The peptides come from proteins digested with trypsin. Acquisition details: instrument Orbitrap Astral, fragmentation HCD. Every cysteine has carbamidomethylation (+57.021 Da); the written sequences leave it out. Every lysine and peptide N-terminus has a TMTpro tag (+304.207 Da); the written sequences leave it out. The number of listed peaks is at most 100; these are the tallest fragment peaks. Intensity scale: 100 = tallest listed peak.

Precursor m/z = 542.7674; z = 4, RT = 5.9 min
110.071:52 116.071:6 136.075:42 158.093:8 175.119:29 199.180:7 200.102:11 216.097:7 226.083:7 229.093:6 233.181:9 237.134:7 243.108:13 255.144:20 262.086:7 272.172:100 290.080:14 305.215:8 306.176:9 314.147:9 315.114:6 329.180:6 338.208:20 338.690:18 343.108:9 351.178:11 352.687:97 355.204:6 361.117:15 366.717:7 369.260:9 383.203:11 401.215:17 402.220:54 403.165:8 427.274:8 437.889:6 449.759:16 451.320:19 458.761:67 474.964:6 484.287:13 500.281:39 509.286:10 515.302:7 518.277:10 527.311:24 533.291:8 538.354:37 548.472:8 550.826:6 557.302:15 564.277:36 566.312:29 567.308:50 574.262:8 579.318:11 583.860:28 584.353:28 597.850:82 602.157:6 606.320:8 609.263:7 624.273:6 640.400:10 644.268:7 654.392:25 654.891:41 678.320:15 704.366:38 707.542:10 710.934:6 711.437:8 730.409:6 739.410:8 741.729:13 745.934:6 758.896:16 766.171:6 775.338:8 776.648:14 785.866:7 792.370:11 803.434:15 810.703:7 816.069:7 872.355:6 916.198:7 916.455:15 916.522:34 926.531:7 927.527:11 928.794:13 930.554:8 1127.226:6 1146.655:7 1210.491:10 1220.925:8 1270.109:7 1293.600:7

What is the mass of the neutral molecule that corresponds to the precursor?
2167.040 Da, the result of (m/z minus 1.00728) times 4.

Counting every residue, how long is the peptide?
Its length is 15 residues.

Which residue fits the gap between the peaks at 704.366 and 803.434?
The interval measures 99.068 and matches valine (V), residue mass 99.068.

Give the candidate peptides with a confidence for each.
FDHVITNMNNNYEPR
P(correct): 99%
Other contenders: nothing close

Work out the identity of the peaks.
110.071 immonium H, 136.075 immonium Y, 158.093 y1-NH3, 175.119 y1, 216.097 internal TN, 229.093 internal NN, 237.134 internal HV, 255.144 y2-NH3, 272.172 y2, 305.215 cleaved tag, 329.180 internal ITN, 352.687 b3++, 383.203 y3-H2O, 401.215 y3, 402.220 b4++, 449.759 b5-H2O++, 458.761 b5++, 500.281 b6-H2O++, 509.286 b6++, 557.302 b7-H2O++, 564.277 y4, 566.312 b7++, 567.308 b2, 678.320 y5, 704.366 b3, 775.338 y6-NH3, 792.370 y6, 803.434 b4, 916.522 b5

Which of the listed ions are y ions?
y1, y2, y3, y4, y5 and y6.

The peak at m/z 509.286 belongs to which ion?
The identity of the m/z 509.286 peak is b6++: the first 6 residues (FDHVIT), charge 2+.

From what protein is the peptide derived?
Complement C1q subcomponent subunit B (C1QB, P02746), residues 142 to 156.